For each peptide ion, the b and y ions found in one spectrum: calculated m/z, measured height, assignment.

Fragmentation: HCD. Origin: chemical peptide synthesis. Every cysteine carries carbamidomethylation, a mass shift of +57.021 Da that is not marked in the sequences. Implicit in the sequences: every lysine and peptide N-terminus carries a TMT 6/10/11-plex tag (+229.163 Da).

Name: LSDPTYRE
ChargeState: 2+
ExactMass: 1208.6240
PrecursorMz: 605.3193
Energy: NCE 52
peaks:
148.060 (3) [y1]  304.162 (8) [y2]  343.254 (28) [b1]  430.286 (22) [b2]  467.225 (6) [y3]  545.313 (100) [b3]  568.273 (2) [y4]  642.366 (5) [b4]  665.325 (38) [y5]  743.414 (3) [b5]

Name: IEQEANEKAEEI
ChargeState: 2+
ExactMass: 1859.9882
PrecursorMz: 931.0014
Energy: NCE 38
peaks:
132.102 (2) [y1]  343.254 (94) [b1]  472.297 (100) [b2]  600.355 (40) [b3]  700.893 (63) [b8++]  729.398 (63) [b4]  736.411 (38) [b9++]  800.435 (38) [b5]  800.933 (62) [b10++]  818.482 (42) [y5]
865.454 (51) [b11++]  914.478 (32) [b6]  947.525 (17) [y6]  1043.521 (35) [b7]  1061.568 (20) [y7]  1132.605 (26) [y8]  1261.647 (12) [y9]  1389.706 (10) [y10]  1518.749 (19) [y11]

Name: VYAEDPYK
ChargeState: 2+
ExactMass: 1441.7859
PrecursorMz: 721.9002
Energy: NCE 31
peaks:
329.239 (21) [b1]  376.276 (11) [y1]  492.302 (11) [b2]  539.339 (1) [y2]  563.339 (7) [b3]  636.392 (100) [y3]  692.382 (9) [b4]  751.419 (8) [y4]  807.409 (82) [b5]  880.461 (6) [y5]
951.498 (6) [y6]  1067.525 (2) [b7]  1114.562 (18) [y7]

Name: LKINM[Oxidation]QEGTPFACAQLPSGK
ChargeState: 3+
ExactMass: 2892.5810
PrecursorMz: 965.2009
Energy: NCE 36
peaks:
309.195 (5) [y4++]  343.254 (3) [b1]  350.760 (1) [b2++]  376.276 (5) [y1]  407.302 (1) [b3++]  433.297 (8) [y2]  464.323 (4) [b4++]  520.329 (9) [y3]  537.841 (2) [b5++]  601.870 (3) [b6++]
617.382 (100) [y4]  666.391 (6) [b7++]  694.902 (8) [b8++]  700.512 (4) [b2]  702.879 (2) [y11++]  730.466 (20) [y5]  745.426 (21) [b9++]  813.596 (3) [b3]  858.525 (8) [y6]  867.487 (8) [b11++]
903.005 (6) [b12++]  927.639 (4) [b4]  929.562 (9) [y7]  983.021 (3) [b13++]  1018.539 (3) [b14++]  1082.568 (3) [b15++]  1089.592 (8) [y8]  1160.630 (5) [y9]  1202.733 (1) [b6]  1307.698 (2) [y10]
1331.776 (2) [b7]  1388.797 (2) [b8]  1404.751 (7) [y11]  1489.845 (6) [b9]

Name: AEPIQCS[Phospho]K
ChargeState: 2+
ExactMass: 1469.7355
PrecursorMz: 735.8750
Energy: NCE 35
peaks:
301.207 (35) [b1]  376.276 (37) [y1]  430.250 (100) [b2]  527.303 (9) [b3]  640.387 (16) [b4]  768.445 (16) [b5]  928.476 (7) [b6]  1041.500 (9) [y6]